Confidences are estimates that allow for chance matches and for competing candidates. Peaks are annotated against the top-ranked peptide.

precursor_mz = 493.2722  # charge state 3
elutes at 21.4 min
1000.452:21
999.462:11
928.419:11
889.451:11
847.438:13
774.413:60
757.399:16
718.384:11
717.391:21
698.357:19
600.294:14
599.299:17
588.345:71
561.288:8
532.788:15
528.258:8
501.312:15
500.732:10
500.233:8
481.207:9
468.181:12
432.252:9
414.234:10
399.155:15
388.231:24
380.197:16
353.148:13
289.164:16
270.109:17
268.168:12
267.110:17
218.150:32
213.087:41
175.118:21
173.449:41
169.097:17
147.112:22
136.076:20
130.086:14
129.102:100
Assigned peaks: 147.112 (y1); 218.150 (y2); 432.252 (y4); 561.288 (y5); 698.357 (y6); 532.788 (y10²⁺); 414.234 (b4); 130.086 (y1-NH3); 268.168 (b3-NH3); 129.102 (a2); 481.207 (internal HEVD)
Proposed peptide: GVKEPGVLHEVDAK [0.90]
Mods: none
Formula: C65H108N18O21
Monoisotopic mass: 1476.7936 Da
Precursor mass error: +0.8 ppm
Explained intensity: 30%
From protein: Electron transfer flavoprotein domain protein (etfB, D5RDU8)
Residues: 233-246
Precursor neutral mass: 1476.795 Da
Order not shown by the fragments: G1-E4, P5-L8, V11-D12

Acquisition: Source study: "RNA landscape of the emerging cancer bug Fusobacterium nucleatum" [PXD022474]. In terms of species, the sample is from Fusobacterium nucleatum subsp. nucleatum ATCC 23726. Experimental condition: strain: ATCC 23726. Enzymatic digestion was performed using trypsin. The instrument in this experiment was Orbitrap Fusion; ions were fragmented by HCD.